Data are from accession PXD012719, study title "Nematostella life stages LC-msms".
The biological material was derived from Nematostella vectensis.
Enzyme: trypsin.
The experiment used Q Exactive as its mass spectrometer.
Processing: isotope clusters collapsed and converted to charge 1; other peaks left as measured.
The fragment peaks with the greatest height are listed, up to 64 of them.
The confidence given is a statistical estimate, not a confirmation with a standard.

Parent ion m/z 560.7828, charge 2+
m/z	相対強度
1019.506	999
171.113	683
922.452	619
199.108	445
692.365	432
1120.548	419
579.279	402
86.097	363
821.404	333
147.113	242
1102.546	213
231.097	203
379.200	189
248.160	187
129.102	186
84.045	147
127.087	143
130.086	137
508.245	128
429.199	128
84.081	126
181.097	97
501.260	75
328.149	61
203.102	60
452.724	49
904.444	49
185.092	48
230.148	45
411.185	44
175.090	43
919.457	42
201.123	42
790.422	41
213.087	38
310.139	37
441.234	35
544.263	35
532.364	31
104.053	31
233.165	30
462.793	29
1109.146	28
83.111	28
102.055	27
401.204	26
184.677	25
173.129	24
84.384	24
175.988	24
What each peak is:
147.113 y1 +K
248.160 y2 +T
379.200 y3 +M
508.245 y4 +E
579.279 y5 +A
692.365 y6 +I
821.404 y7 +E
922.452 y8 +T
1019.506 y9 +P
199.108 b2 +TP
429.199 b4 +TE
129.102 y1-H2O
130.086 y1-NH3
230.148 y2-H2O
904.444 y8-H2O
452.724 y8-H2O++
501.260 y9-H2O++
181.097 b2-H2O
411.185 b4-H2O
171.113 a2
401.204 a4
1120.548 p
203.102 int(TE-CO)
213.087 int(TE-H2O)
231.097 int(TE)
310.139 int(PTE-H2O)
328.149 int(PTE)
441.234 int(PTEI)
84.045 imm(E-H2O)
84.081 imm(K-NH3)
86.097 imm(L/I)
102.055 imm(E)
104.053 imm(M)
Ranked matches:
  TPTEIAEMTK (0.99)
Mods: none | Molecular formula: C47H81N11O18S | Monoisotopic mass: 1119.5482 Da | Error: +2.6 ppm | Matched intensity: 89% | Cleavages seen: 9 of 9 | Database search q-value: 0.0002 | Source protein: Perilipin (NEMVEDRAFT_v1g237612, A7SZB9) | Residues: 125-134 | Species: Nematostella vectensis | Stretches of unproven order: none